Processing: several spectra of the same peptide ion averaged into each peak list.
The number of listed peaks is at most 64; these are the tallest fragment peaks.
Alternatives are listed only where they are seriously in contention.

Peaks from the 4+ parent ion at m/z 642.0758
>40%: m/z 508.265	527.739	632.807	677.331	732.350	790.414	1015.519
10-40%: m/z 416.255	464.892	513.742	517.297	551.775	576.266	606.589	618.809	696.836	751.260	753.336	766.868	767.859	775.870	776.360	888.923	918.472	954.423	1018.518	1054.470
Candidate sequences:
#1 MRPGHSSPGFPLQASPQLC[+57.0215]TAAVR (99%)
PTMs: carbamidomethylation on C19
Formula: C110H177N35O32S2
Theoretical neutral mass: 2564.2740 Da
Cleavages seen: 12 of 23
Stretches of unproven order: M1-S7, P8-F10, A21-R24
Peaks accounted for: y4 at 416.255, b13+++ at 464.892, y9++ at 508.265, y5 at 517.297, b10++ at 527.739, y10++ at 551.775, b11++ at 576.266, b12++ at 632.807, y6 at 677.331, b13++ at 696.836, b14++ at 732.350, b7 at 753.336, b15-H2O++ at 766.868, b15++ at 775.870, b15++ isotope at 776.360, y7 at 790.414, y8 at 918.472, y9 at 1015.519, b10 at 1054.470

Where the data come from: The sample originates from Zea mays. The spectra were recorded with CID fragmentation.